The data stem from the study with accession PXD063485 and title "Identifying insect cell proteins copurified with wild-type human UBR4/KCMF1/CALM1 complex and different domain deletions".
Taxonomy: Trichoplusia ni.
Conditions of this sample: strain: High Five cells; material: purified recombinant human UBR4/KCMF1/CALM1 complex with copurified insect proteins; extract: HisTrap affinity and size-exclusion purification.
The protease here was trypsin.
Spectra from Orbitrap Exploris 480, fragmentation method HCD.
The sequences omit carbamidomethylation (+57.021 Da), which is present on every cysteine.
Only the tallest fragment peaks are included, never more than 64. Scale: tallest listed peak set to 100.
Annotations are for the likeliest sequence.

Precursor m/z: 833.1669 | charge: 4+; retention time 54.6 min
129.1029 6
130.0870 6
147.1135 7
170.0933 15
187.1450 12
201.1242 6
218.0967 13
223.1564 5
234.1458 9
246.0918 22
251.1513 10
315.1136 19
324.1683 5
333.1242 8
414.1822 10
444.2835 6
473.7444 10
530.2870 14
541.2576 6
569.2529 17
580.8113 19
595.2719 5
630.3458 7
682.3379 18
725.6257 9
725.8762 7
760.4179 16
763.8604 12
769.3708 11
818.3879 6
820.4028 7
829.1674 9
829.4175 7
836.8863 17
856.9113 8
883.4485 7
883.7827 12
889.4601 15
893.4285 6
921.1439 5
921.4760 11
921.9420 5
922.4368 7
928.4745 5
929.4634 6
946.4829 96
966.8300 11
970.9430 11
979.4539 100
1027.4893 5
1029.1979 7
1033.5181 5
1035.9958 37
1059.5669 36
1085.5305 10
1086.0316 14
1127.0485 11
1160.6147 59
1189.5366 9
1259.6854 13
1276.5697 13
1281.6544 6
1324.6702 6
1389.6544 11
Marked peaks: 129.1029 = y1-H2O, 130.0870 = y1-NH3, 147.1135 = y1, 201.1242 = internal-LS, 218.0967 = a2, 223.1564 = internal-HL-CO, 234.1458 = y2, 246.0918 = b2, 251.1513 = internal-HL, 315.1136 = b3-H2O, 324.1683 = internal-SVH, 333.1242 = b3, 414.1822 = b4-H2O, 444.2835 = y4, 473.7444 = y8^2+, 530.2870 = y9^2+, 541.2576 = a5, 569.2529 = b5, 580.8113 = y10^2+, 630.3458 = y11^2+, 682.3379 = b6, 760.4179 = y6, 769.3708 = b7, 836.8863 = b14^2+, 883.4485 = y23^3+, 883.7827 = y23^3+ M+1, 889.4601 = y7, 893.4285 = b15^2+, 921.1439 = y24^3+, 921.4760 = y24^3+ M+1, 921.9420 = b16^2+, 922.4368 = b16^2+ M+1, 928.4745 = y8-H2O, 929.4634 = y8-NH3, 946.4829 = y8, 966.8300 = y25^3+, 970.9430 = b17-NH3^2+, 979.4539 = b17^2+, 1027.4893 = b18-NH3^2+, 1035.9958 = b18^2+, 1059.5669 = y9, 1085.5305 = b19^2+, 1086.0316 = b19^2+ M+1, 1127.0485 = b20-H2O^2+, 1160.6147 = y10, 1259.6854 = y11, 1324.6702 = y23^2+
First choice: NMSVHLSPCFRDVELGDIVTIGECRPLSK (99%)
Formula: C142H233N41O45S3 | Monoisotopic mass: 3328.6366 Da | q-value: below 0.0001 | Neutral mass: 3328.638 Da | Order not fixed by the main ion series: N1-M2, P8-E14, C24-R25, P26-L27